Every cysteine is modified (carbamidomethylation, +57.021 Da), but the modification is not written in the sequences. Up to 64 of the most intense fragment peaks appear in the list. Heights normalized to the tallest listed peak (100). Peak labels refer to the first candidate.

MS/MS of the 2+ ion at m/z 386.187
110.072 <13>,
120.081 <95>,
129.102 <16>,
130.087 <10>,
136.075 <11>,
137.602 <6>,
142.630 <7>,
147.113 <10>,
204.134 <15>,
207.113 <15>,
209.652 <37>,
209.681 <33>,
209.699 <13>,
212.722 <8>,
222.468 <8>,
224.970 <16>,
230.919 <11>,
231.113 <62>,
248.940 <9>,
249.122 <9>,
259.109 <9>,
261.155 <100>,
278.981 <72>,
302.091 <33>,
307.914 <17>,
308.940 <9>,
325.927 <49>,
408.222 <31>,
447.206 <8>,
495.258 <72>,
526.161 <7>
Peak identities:
  147.113 y1 +K
  204.134 y2 +G
  261.155 y3 +G
  408.222 y4 +F
  495.258 y5 +S
  129.102 y1-H2O
  130.087 y1-NH3
  259.109 b2-H2O
  249.122 a2
  120.081 immonium F
Hits:
1) EFSFGGK - high
Mods: none | Formula: C36H50N8O11 | Calculated mass: 770.3599 Da | Share of listed intensity explained: 45% | Backbone bonds with an ion: 5 of 6 | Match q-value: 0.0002 | Observed mass: 770.359 Da | Order not shown by the fragments: E1-F2

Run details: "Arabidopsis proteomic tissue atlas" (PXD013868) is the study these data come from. The sample originates from Arabidopsis thaliana. The digest was prepared with trypsin. The fragmentation method was HCD, and the measurements were made on Q Exactive HF.